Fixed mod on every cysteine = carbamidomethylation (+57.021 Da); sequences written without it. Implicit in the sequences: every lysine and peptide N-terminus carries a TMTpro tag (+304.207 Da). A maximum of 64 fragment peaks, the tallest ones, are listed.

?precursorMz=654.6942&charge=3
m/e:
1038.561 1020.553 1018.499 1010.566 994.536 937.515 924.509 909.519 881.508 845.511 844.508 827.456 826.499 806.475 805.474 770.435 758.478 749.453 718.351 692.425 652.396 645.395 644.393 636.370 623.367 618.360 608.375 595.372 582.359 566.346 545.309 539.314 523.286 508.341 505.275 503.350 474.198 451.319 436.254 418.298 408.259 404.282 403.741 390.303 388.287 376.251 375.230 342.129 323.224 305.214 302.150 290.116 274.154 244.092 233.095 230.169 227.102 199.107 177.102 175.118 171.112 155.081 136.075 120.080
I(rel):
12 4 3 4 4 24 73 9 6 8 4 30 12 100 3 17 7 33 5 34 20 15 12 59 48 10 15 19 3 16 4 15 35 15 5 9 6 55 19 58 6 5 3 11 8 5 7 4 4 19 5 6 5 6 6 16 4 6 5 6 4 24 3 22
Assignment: MSILGMTPGFGDK - 99%
Theoretical neutral mass: 1961.0611 Da; Matched intensity: 66%; Bond coverage: 12 of 12; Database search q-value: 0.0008; Protein: Glutamate dehydrogenase 1, mitochondrial (Glud1, P26443); Protein positions: 290-302; Organism: Mus musculus; Precursor neutral mass: 1961.061 Da; Cleavage: one end was not made by the enzyme
Peak annotations:
* 120.080 = immonium F
* 155.081 = internal PG
* 171.112 = internal LG
* 199.107 = internal TP
* 233.095 = internal MT
* 290.116 = internal GMT
* 302.150 = internal PGF
* 305.214 = tag ion
* 408.259 = a1
* 436.254 = b1
* 451.319 = y1
* 474.198 = internal PGFGD
* 505.275 = b2-H2O
* 523.286 = b2
* 566.346 = y2
* 608.375 = a3
* 618.360 = b3-H2O
* 623.367 = y3
* 636.370 = b3
* 749.453 = b4
* 770.435 = y4
* 806.475 = b5
* 827.456 = y5
* 909.519 = a6
* 924.509 = y6
* 937.515 = b6
* 1010.566 = a7
* 1020.553 = b7-H2O
* 1038.561 = b7

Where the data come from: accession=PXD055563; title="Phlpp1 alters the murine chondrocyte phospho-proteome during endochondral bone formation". In terms of species, the sample is from Mus musculus. Conditions of this sample: material: chondrocytes; extract: total protein (unenriched); fraction: 10. For digestion, trypsin was used. Instrument used: Orbitrap Fusion Lumos.